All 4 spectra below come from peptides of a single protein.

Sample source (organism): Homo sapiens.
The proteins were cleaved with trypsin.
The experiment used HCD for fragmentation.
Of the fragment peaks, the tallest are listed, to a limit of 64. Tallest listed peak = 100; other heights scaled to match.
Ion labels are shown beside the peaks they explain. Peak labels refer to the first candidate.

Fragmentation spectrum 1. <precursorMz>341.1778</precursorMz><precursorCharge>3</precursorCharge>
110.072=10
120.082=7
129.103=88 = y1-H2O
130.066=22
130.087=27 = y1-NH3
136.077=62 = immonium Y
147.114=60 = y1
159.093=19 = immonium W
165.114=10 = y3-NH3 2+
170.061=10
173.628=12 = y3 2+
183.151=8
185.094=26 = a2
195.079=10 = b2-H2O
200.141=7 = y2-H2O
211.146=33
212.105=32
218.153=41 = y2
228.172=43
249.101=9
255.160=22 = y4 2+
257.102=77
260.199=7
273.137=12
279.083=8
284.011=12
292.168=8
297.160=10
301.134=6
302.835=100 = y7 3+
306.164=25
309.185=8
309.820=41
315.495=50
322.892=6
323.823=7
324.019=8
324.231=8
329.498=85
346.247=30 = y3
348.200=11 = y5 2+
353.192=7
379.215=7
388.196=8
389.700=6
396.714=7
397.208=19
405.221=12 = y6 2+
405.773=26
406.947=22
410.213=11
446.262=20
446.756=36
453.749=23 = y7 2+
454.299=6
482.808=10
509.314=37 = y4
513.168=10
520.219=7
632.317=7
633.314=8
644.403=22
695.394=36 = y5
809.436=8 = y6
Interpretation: DPNWYKAK
Probability: 99%
Could also be: none found

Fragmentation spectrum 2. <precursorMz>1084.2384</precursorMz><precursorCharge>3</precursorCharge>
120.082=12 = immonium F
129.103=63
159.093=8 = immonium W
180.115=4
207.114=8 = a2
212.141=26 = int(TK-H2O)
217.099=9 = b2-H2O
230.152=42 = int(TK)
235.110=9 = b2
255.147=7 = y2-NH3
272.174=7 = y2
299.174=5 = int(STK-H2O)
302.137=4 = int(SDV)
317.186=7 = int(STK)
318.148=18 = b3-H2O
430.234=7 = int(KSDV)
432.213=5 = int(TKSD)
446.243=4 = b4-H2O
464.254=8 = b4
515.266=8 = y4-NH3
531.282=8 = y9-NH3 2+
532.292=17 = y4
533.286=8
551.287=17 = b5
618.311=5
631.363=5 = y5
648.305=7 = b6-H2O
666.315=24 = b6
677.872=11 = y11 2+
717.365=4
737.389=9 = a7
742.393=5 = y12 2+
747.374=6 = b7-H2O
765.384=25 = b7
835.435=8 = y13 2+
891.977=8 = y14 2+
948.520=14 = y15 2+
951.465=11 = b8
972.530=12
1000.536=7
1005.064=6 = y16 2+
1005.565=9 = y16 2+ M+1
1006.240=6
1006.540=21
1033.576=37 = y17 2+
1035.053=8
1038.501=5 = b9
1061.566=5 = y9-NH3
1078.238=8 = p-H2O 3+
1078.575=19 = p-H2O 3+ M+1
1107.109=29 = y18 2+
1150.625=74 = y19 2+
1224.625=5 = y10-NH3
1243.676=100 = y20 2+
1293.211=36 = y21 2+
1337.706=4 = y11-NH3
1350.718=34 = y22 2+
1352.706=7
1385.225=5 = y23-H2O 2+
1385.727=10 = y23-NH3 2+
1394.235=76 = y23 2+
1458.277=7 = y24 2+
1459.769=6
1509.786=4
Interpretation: FSTKSDVWSFGILLWEIYSFGRVPYPR
Probability: 99%
Could also be: none found

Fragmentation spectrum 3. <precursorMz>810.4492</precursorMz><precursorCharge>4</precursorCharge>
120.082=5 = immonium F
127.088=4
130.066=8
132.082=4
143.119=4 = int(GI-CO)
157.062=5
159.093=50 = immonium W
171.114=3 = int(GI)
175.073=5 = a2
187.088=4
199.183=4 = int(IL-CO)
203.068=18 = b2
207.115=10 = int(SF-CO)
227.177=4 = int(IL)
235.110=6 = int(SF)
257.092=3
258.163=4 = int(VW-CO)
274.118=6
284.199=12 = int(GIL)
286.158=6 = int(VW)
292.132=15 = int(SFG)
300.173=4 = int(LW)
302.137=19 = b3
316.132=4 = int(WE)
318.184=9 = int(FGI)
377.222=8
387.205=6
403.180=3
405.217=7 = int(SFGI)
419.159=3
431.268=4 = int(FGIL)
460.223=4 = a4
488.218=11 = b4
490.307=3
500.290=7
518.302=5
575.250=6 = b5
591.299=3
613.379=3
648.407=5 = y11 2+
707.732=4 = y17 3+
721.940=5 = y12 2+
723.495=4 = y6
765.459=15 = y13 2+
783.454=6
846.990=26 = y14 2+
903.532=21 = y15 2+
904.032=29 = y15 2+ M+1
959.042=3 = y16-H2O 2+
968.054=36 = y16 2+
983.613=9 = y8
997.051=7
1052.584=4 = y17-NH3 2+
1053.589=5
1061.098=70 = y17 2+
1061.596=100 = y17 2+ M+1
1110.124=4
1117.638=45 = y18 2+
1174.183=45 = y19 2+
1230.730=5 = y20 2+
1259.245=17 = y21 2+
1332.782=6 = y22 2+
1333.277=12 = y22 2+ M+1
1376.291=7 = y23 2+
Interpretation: SDVWSFGILLWEIYSFGRVPYPRIPLK
Probability: 99%
Could also be: none found

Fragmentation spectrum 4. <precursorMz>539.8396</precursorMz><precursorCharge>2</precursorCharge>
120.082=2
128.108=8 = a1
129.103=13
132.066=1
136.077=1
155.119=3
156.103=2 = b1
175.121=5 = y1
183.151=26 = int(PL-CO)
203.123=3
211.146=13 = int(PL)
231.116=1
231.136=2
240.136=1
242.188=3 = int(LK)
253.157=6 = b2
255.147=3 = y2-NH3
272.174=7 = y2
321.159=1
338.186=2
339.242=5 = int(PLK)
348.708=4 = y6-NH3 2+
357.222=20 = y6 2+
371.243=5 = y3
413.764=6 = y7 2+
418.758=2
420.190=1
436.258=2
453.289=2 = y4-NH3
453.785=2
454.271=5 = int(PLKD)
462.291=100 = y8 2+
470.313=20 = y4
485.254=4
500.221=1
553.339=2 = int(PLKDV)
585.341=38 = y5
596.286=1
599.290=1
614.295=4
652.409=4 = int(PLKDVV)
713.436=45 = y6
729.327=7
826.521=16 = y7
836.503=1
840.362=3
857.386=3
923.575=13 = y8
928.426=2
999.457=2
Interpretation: (+42.01)-IPLKDVVPR
Probability: 99%
Could also be: none found

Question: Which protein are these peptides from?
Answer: Tyrosine-protein kinase CSK (CSK, P41240).

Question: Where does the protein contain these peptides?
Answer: DPNWYKAK (44-51), FSTKSDVWSFGILLWEIYSFGRVPYPR (363-389), SDVWSFGILLWEIYSFGRVPYPRIPLK (367-393), IPLKDVVPR (390-398).

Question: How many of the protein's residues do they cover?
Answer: Residues covered: 44; residues in the protein: 450; coverage: 10%.